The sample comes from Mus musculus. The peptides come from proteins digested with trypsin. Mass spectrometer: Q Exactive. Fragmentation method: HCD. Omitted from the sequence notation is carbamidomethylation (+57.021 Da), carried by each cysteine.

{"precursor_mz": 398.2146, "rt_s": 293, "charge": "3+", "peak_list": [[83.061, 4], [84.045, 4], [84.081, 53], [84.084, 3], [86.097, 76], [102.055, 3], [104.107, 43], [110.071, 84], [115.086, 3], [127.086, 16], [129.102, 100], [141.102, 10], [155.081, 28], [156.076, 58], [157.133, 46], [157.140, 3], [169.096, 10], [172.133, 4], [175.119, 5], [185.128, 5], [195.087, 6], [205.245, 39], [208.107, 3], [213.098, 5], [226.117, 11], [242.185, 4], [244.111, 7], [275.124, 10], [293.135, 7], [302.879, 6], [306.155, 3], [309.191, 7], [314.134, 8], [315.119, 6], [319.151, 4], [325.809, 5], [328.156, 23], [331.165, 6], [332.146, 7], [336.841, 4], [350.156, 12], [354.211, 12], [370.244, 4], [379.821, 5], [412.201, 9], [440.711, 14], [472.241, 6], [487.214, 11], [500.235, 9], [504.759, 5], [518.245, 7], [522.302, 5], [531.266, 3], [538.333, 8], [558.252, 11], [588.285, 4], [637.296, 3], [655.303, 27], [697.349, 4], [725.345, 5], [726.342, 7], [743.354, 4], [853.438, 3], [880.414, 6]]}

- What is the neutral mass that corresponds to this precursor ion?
  1191.622 Da, obtained as 3 × (m/z − 1.00728).

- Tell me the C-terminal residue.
  Residue: histidine (H).

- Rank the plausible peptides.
  ALKGPAPAHGHH [confident]

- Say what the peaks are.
  84.081 = imm(K-NH3), 86.097 = imm(L/I), 110.071 = imm(H), 127.086 = int(GP-CO), 141.102 = int(PA-CO), 155.081 = int(GP), 156.076 = y1, 157.133 = a2, 169.096 = int(PA), 185.128 = b2, 195.087 = int(HG), 226.117 = int(GPA), 242.185 = int(LK), 244.111 = y4^2+, 275.124 = y2-H2O, 293.135 = y2, 306.155 = int(PAH), 309.191 = b7-H2O^2+, 328.156 = y6^2+, 332.146 = y3-H2O, 336.841 = y10^3+, 350.156 = y3, 354.211 = int(KGPA), 370.244 = b4, 412.201 = y8^2+, 440.711 = y9^2+, 487.214 = y4, 500.235 = int(PAHGH), 504.759 = y10^2+, 531.266 = int(PAPAHG), 538.333 = b6, 558.252 = y5, 655.303 = y6, 726.342 = y7, 880.414 = y9